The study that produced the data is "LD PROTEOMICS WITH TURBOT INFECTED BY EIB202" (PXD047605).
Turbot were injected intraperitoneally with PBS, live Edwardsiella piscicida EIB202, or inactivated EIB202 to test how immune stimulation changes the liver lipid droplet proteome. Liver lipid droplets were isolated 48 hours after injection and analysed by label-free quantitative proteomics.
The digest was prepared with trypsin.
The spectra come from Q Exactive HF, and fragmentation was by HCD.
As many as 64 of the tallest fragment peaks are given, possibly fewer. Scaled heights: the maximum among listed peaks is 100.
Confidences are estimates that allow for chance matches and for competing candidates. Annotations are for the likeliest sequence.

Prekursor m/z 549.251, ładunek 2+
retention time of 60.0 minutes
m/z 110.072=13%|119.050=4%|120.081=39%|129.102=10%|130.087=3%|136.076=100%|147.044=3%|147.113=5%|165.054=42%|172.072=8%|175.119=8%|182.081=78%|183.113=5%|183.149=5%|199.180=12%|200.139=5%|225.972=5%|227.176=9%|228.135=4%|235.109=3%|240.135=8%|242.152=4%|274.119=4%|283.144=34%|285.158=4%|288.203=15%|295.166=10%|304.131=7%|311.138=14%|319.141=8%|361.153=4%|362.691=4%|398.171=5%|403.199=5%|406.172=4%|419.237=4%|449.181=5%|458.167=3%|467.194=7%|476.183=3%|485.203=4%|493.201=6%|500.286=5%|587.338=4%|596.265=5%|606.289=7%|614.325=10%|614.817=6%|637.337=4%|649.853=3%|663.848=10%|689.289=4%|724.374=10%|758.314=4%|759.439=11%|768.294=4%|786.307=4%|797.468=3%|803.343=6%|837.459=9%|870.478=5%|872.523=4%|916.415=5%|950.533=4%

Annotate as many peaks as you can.
136.076 Imm-Y, 182.081 y1, 120.081 Imm-F, 283.144 a2, 311.138 b2, 295.166 y2, 319.141 internal FGN, 172.072 internal GN, 467.194 b4-H2O, 803.343 b7, 596.265 y5-NH3, 398.171 b3, 200.139 internal NL-CO, 916.415 b8, 786.307 b7-NH3, 285.158 internal GNL, 228.135 internal NL, 406.172 internal SFGN, 689.289 b6, 485.203 b4, 235.109 internal FS

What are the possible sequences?
YFSSFGNLY
Estimated probability: 0.99